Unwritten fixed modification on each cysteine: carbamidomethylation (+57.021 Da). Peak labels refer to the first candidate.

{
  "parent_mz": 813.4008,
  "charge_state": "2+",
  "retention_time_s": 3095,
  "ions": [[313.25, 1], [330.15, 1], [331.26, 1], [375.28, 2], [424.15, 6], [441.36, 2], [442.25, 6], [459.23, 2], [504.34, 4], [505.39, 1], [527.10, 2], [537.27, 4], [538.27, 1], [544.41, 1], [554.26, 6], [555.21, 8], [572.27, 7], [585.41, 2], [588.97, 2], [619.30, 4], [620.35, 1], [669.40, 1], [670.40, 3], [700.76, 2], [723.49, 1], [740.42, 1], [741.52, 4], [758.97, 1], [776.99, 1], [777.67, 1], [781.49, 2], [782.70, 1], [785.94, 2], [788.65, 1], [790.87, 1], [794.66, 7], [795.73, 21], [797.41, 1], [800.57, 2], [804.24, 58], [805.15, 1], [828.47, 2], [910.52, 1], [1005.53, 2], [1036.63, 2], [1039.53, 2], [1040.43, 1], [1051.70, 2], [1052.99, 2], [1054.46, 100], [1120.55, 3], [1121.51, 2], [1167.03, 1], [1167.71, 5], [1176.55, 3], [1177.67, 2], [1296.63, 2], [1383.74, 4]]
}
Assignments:
670.40 y6
741.52 y7 +A
828.47 y8 +S
1054.46 y10 +PE
1167.71 y11 +I
1383.74 y13 +SE
572.27 b5
442.25 b4-NH3
554.26 b5-H2O
555.21 b5-NH3
781.49 b7-NH3
804.24 parent-H2O++
Suggested sequence: QNSEIPESASSETLK(+6), 99%
Modifications: a heavy SILAC label on K15; Theoretical neutral mass: 1624.7887 Da; Precursor error: -1.0 ppm; Matched intensity: 66%; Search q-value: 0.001; Protein match: Golgin IMH1 (IMH1, Q06704); Organism: Saccharomyces cerevisiae

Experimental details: The material is from Saccharomyces cerevisiae. The study looks for older proteins that are asymmetrically kept by budding yeast mother cells during division. Cells were synchronized in G1 with alpha-factor mating pheromone, then grown through one cycle while newly made proteins were labelled with a stable isotope amino acid. Mother and daughter cells were then separated and analysed in three datasets, each split into fractions. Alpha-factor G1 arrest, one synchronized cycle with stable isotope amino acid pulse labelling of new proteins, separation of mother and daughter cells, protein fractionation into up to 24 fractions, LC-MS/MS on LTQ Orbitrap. Experimental condition: material: daughter cells; treatment: alpha-factor synchronization; time: one cell cycle after G1 release; fraction: fraction 3. The peptides come from proteins digested with trypsin. The experiment used LTQ Orbitrap as its mass spectrometer. The fragment scans are low resolution (about ±0.5 m/z).